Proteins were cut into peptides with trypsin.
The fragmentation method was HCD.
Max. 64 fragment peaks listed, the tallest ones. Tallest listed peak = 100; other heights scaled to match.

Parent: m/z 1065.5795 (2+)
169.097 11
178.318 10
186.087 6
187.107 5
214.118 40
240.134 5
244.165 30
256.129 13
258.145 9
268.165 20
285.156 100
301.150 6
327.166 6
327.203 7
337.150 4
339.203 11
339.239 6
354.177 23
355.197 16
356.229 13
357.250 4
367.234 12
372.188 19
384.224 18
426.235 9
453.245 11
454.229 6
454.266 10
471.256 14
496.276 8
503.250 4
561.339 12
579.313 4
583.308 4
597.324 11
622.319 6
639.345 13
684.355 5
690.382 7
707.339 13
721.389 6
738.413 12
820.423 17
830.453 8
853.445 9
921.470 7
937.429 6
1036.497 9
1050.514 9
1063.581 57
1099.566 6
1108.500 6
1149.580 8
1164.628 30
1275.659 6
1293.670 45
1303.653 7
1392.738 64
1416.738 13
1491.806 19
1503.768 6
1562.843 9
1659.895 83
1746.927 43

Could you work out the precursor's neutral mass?
A neutral mass of 2129.144 Da follows from (m/z − 1.00728) × 2.

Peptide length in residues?
Residues: 20.

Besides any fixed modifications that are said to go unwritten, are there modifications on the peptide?
No, nothing to report.

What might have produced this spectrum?
VNAVSPAVVETPIYEGFIPK
P(correct): 0.99

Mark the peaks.
ion	m/z
internal PA	169.10
internal NA	186.09
internal VS	187.11
b2	214.12
internal AVS-H2O	240.13
y2	244.17
internal SPA	256.13
internal AVS	258.15
internal PAV	268.17
b3	285.16
y3-H2O	339.24
internal AVSP	355.20
a4	356.23
y3	357.25
internal PAVV	367.23
internal NAVS	372.19
b4	384.22
b5-H2O	453.25
b5-NH3	454.23
b5	471.26
internal PAVVE	496.28
internal PIYE	503.25
y5	561.34
internal PAVVET	597.32
b7-NH3	622.32
b7	639.35
y6	690.38
internal PIYEGF	707.34
b8-NH3	721.39
b8	738.41
y15++	830.45
y7	853.45
y9	1063.58
b12	1164.63
y11-H2O	1275.66
y11	1293.67
y12	1392.74
y13	1491.81
y14	1562.84
y15	1659.90
y16	1746.93